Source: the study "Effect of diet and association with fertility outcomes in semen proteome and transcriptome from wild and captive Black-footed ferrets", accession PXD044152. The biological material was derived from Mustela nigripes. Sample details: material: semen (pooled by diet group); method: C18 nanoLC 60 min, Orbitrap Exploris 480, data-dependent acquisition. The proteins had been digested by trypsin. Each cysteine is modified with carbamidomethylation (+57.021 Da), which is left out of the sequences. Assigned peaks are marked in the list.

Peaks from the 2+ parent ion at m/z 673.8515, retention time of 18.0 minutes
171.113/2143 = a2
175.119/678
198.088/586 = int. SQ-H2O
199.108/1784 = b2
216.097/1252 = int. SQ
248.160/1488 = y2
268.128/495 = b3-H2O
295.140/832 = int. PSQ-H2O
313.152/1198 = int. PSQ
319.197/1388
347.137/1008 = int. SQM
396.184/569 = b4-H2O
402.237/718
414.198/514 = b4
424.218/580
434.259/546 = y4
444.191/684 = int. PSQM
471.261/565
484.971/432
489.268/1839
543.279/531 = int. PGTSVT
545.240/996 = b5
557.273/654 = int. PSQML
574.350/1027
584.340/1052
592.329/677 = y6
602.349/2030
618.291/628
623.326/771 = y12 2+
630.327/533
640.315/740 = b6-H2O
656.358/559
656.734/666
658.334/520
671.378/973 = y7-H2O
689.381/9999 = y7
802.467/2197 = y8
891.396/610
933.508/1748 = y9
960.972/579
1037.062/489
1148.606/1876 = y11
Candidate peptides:
1) TPSQMLPGTSVTK | high
Mods: none
Elemental formula: C57H99N15O20S
Theoretical neutral mass: 1345.6912 Da
Error: -2.0 ppm
Intensity explained: 70%
Backbone bonds with an ion: 8 of 12
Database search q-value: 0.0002
Source protein: IQ domain-containing protein N (IQCN, A0A8U0S9D6)
Location: 581-593
Stretches of unproven order: S3-Q4, G8-T9, S10-V11, T12-K13